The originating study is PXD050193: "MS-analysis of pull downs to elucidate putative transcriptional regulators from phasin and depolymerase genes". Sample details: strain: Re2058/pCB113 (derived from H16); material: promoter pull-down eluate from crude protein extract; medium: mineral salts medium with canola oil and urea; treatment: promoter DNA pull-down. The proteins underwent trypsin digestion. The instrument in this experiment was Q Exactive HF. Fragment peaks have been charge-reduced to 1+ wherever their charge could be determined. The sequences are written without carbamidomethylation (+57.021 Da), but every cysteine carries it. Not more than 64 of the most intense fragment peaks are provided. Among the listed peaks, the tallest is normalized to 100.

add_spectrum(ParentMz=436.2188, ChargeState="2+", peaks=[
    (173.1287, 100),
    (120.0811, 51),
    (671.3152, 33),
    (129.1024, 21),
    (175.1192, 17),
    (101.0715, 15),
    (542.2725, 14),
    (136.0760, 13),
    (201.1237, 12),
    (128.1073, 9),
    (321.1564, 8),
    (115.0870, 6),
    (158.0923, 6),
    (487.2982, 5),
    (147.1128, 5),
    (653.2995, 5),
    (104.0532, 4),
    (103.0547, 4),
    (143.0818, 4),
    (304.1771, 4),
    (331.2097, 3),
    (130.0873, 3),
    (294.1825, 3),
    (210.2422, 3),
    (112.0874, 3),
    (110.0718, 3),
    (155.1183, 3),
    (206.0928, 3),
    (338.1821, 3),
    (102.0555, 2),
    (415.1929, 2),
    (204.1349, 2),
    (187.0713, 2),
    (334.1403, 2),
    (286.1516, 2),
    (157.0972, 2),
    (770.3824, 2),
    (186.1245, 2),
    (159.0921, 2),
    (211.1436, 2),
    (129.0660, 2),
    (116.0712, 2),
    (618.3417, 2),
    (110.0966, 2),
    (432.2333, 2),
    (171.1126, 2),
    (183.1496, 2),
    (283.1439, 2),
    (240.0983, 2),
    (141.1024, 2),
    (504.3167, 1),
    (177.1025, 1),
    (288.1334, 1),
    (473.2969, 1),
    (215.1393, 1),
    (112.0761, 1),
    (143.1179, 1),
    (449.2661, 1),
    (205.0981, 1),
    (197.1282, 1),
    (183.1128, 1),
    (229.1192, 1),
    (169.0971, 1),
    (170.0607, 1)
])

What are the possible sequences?
TVEGFYR
Posterior probability: 99%
Also possible: none close

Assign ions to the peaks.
{"Imm-E": 102.0555, "Imm-R-NH3": 112.0874, "Imm-F": 120.0811, "Imm-Y": 136.0760, "y1-NH3": 158.0923, "a2": 173.1287, "y1": 175.1192, "int GF-CO": 177.1025, "b2-H2O": 183.1128, "int EG": 187.0713, "b2": 201.1237, "int GF": 205.0981, "int VE": 229.1192, "y2-NH3": 321.1564, "int EGF": 334.1403, "y2": 338.1821, "y4": 542.2725, "y5-H2O": 653.2995, "y5": 671.3152, "y6": 770.3824}

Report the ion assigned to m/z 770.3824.
m/z 770.3824 is y6: the last 6 residues (VEGFYR), charge 1+.

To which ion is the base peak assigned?
m/z 173.1287 is labelled a2, which refers to the first 2 residues (TV), charge 1+, minus CO.

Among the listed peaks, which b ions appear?
b2.

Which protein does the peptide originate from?
Isocitrate lyase (iclB, Q0K9J7), residues 250 to 256.